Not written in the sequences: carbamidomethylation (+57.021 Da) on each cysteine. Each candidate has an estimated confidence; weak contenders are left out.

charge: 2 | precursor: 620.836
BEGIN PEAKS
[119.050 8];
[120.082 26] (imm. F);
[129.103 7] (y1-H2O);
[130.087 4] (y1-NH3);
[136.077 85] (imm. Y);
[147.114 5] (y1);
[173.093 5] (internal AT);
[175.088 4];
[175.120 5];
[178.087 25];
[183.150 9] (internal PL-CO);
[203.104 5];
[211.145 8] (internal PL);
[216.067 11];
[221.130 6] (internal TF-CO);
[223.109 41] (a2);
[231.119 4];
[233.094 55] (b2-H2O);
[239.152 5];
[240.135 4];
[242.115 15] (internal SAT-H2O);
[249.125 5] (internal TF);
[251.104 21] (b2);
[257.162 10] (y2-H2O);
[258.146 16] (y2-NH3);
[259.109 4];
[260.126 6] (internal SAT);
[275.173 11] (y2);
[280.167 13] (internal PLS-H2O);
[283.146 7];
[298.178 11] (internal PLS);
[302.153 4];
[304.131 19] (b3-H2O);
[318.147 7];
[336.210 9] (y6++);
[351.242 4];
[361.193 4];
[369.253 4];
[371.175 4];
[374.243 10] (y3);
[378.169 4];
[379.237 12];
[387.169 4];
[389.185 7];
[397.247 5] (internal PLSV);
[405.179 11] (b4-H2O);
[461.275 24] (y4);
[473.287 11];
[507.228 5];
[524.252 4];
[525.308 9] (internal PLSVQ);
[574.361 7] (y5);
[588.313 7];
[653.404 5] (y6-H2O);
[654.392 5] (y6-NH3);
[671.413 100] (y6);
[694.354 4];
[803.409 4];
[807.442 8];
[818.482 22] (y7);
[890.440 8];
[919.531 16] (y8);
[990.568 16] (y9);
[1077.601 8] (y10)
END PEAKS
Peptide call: YSATFPLSVQK (almost certain)
PTMs: none
Chemical formula: C58H89N13O17
Theoretical neutral mass: 1239.6499 Da
Protein match: Probable ATP-dependent RNA helicase DDX6 (DDX6, P26196)
Protein positions: 276-286
Precursor neutral mass: 1239.657 Da
Stretches of unproven order: none

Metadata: Sample: Homo sapiens. Fragmentation | HCD.